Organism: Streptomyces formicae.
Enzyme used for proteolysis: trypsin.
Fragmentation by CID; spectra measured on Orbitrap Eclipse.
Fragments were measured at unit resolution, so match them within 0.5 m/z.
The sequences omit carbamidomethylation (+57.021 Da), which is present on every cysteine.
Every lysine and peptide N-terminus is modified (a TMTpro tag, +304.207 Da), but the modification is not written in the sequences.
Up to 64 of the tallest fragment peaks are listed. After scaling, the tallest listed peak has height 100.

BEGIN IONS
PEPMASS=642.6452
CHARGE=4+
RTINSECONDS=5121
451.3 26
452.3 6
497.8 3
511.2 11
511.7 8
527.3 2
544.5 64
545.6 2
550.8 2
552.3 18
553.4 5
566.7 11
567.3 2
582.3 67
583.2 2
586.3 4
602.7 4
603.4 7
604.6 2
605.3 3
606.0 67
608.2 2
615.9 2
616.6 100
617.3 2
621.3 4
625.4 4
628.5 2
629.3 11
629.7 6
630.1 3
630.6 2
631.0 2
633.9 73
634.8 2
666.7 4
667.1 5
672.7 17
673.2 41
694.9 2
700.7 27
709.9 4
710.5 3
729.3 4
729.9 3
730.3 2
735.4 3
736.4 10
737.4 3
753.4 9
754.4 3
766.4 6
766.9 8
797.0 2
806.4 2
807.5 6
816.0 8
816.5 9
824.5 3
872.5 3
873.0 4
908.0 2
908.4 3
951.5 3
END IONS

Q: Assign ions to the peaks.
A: 451.3 y1 +K, 552.3 y2 +T, 753.4 y4 +NS, 824.5 y5 +A, 816.5 b10(2+), 736.4 y4-NH3, 672.7 y10-H2O(2+), 452.3 y1 13C, 553.4 y2 13C, 754.4 y4 13C

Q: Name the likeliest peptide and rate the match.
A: KAADPDLVIVLANSTK (very strong, 99%)

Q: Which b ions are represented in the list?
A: b10.

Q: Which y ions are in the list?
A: y1, y2, y4 and y5.

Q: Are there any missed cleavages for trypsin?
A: Missed cleavage count: 1; located after K1.